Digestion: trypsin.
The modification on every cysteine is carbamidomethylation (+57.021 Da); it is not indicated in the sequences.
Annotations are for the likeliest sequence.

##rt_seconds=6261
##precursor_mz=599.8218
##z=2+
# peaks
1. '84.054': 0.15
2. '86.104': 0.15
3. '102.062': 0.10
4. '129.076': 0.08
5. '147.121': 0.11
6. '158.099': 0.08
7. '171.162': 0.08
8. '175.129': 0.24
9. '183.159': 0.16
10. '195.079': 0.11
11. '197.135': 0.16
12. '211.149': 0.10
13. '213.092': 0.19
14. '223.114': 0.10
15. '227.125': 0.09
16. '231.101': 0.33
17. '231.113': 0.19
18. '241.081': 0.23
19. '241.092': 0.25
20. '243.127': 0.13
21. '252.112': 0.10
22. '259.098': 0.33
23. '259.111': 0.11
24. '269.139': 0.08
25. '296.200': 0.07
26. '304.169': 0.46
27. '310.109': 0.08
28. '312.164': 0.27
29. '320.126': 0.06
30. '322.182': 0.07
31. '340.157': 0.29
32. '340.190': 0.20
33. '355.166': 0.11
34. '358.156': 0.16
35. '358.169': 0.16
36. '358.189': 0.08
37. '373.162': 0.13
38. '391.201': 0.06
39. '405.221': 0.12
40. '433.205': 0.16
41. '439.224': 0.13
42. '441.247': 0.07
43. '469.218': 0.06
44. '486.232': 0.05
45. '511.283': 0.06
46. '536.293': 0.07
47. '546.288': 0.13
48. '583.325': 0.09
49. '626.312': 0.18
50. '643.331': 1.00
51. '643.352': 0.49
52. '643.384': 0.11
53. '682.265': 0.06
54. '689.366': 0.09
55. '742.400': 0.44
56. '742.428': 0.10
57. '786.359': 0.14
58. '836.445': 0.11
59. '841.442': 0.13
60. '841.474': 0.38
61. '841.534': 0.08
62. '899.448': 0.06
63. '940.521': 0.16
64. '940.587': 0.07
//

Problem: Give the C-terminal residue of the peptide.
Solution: It is arginine (R).

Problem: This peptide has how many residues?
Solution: 10 residues in total.

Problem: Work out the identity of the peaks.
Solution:
m/z 433.205: y3
m/z 546.288: y4
m/z 643.331: y5
m/z 742.400: y6
m/z 841.474: y7
m/z 940.521: y8
m/z 358.156: b3
m/z 626.312: y5-NH3
m/z 241.081: b2-H2O
m/z 340.157: b3-H2O
m/z 439.224: b4-H2O
m/z 231.101: a2

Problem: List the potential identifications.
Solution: EEVVVPIEER
Certainty: 99%
Next best: nothing close

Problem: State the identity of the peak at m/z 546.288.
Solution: The ion at m/z 546.288 is y4, corresponding to the last 4 residues (IEER), charge 1+.

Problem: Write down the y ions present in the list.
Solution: y3, y4, y5, y6, y7 and y8.

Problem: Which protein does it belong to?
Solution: Small ribosomal subunit protein uS4 (rpsD, P56011, Helicobacter pylori), residues 191 to 200.